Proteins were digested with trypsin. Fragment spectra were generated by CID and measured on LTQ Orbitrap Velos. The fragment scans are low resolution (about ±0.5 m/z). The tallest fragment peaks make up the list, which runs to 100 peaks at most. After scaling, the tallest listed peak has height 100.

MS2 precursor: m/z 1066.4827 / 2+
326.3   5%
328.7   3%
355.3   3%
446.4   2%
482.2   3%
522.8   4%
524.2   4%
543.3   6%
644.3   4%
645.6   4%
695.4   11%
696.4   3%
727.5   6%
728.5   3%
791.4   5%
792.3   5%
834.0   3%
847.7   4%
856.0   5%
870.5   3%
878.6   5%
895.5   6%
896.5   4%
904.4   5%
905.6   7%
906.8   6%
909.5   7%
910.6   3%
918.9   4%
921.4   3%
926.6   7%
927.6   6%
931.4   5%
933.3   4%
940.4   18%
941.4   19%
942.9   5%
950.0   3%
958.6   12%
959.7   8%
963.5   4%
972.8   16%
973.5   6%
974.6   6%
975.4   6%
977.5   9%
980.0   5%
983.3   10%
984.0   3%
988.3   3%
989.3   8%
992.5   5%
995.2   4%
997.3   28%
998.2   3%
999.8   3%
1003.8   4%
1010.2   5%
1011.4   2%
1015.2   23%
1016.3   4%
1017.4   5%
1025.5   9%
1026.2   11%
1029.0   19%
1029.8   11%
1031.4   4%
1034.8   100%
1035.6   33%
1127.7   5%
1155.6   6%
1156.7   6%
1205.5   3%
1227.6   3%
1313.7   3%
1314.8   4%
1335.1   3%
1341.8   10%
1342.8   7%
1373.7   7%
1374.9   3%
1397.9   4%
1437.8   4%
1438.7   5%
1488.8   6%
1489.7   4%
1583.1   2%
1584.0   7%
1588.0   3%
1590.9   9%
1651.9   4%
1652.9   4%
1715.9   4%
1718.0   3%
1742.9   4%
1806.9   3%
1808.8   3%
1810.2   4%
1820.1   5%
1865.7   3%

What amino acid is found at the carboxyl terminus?
Glycine, i.e. G.

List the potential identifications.
LHC(cam)AGRPLSYWM(ox)TGC(cam)HLG
P(correct): 99%

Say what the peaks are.
326.3 [y3], 482.2 [b4], 543.3 [y5], 644.3 [y6], 695.4 [b6], 696.4 [b6 isotope], 791.4 [y7], 905.6 [b8], 941.4 [y16^2], 972.8 [b16^2], 977.5 [y8], 992.5 [b9], 1029.0 [b17^2], 1127.7 [a10], 1155.6 [b10], 1227.6 [y10], 1341.8 [b11], 1342.8 [b11 isotope], 1437.8 [y12], 1488.8 [b12], 1489.7 [b12 isotope], 1806.9 [b15]

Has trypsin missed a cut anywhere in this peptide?
It has none.

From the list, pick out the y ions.
y3, y5, y6, y7, y8, y10, y12 and y16.